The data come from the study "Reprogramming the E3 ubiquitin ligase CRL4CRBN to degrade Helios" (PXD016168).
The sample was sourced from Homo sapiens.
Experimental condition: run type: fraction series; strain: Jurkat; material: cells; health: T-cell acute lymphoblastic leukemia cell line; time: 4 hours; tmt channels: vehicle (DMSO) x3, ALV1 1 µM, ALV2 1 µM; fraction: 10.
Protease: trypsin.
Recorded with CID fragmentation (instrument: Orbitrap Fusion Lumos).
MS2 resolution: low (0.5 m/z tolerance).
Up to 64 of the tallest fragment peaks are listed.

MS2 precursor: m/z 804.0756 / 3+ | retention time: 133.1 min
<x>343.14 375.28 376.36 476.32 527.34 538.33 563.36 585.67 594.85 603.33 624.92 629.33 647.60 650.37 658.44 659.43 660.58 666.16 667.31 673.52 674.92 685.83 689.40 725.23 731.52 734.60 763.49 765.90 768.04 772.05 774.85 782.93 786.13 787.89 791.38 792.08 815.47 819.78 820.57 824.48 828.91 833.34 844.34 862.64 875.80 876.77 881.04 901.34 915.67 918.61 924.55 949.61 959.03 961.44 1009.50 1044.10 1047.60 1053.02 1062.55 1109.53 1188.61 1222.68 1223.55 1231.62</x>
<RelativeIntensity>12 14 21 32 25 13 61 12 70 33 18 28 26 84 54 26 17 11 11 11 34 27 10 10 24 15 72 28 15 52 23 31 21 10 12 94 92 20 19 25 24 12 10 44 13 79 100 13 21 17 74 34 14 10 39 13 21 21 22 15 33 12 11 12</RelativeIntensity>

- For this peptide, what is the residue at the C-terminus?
  Arginine (R)

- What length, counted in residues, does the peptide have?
  A total of 21 residues.

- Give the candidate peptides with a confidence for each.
  (+229.16)-SGSADGEQNLC(+57.02)LSVLSSTSLR
Probability correct: 99%

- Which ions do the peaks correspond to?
  375.28: y3 +SLR
476.32: y4 +T
563.36: y5 +S
650.37: y6 +S
763.49: y7 +L
862.64: y8 +V
949.61: y9 +S
1222.68: y11 +C(+57.02)L
1047.60: y20^2
833.34: b7
961.44: b8 +Q
1188.61: b10 +NL
594.85: b10^2
674.92: b11^2 +C(+57.02)
731.52: b12^2 +L
774.85: b13^2 +S
824.48: b14^2 +V
881.04: b15^2 +L
924.55: b16^2 +S
629.33: b5-H2O
765.90: b13-H2O^2
915.67: b16-H2O^2
959.03: b17-H2O^2
1009.50: b18-H2O^2
1053.02: b19-H2O^2
815.47: b14-H2O^2 or b7-H2O
1223.55: y11+i